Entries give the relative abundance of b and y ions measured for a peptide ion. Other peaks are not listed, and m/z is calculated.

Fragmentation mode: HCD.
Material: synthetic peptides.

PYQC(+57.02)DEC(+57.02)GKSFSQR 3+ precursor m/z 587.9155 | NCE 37
175.119  18 y(1), 261.123  20 b(2), 303.178  7 y(2), 376.706  1 y(6)++, 389.182  13 b(3), 390.210  22 y(3), 405.217  2 y(7)++, 485.232  15 y(8)++,
537.278  27 y(4), 549.753  9 y(9)++, 607.267  11 y(10)++, 624.310  100 y(5), 664.240  9 b(5), 687.282  26 y(11)++, 751.312  8 y(12)++, 752.405  14 y(6),
793.282  2 b(6), 809.426  49 y(7), 832.843  15 y(13)++, 969.457  32 y(8), 1098.500  22 y(9), 1213.527  20 y(10), 1373.557  21 y(11)

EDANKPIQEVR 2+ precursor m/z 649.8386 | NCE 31
175.119  5 y(1), 245.077  6 b(2), 274.187  12 y(2), 316.114  4 b(3), 371.216  1 y(6)++, 403.230  3 y(3), 430.157  3 b(4), 435.264  4 y(7)++,
492.285  4 y(8)++, 527.804  11 y(9)++, 531.289  5 y(4), 558.252  1 b(5), 585.317  5 y(10)++, 644.373  3 y(5), 655.305  1 b(6), 741.425  100 y(6),
768.389  1 b(7), 869.520  8 y(7), 983.563  4 y(8), 1025.490  2 b(9), 1054.600  2 y(9)

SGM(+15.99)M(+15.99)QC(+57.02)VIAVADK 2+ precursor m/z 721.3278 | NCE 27
147.113  11 y(1), 262.140  24 y(2), 292.096  16 b(3), 333.177  100 y(3), 432.245  30 y(4), 439.132  11 b(4), 503.282  57 y(5), 567.190  11 b(5),
575.783  10 y(10)++, 616.366  27 y(6), 649.301  34 y(11)++, 677.812  6 y(12)++, 715.435  16 y(7), 727.221  6 b(6), 826.289  12 b(7), 875.466  32 y(8),
939.373  14 b(8), 1003.524  21 y(9), 1010.410  16 b(9), 1109.479  17 b(10), 1150.559  21 y(10), 1180.516  3 b(11)

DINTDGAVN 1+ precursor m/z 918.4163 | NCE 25
133.061  1 y(1), 229.118  4 b(2), 232.129  7 y(2), 343.161  21 b(3), 360.188  5 y(4), 444.209  30 b(4), 475.215  9 y(5), 559.236  21 b(5),
576.262  13 y(6), 616.257  12 b(6), 687.294  100 b(7), 690.305  15 y(7), 786.363  63 b(8)

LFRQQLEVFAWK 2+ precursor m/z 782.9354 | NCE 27
147.113  37 y(1), 261.160  1 b(2), 333.192  82 y(2), 404.229  33 y(3), 417.261  8 b(3), 458.256  8 b(7)++, 507.790  22 b(8)++, 545.319  1 b(4),
551.298  29 y(4), 581.324  21 b(9)++, 616.843  19 b(10)++, 650.366  17 y(5), 652.859  3 y(10)++, 673.378  5 b(5), 709.883  13 b(11)++, 726.393  1 y(11)++,
779.409  6 y(6), 786.462  8 b(6), 892.493  5 y(7), 915.505  30 b(7), 1014.573  36 b(8), 1020.551  2 y(8), 1148.610  4 y(9), 1161.641  30 b(9),
1232.679  100 b(10), 1418.758  27 b(11)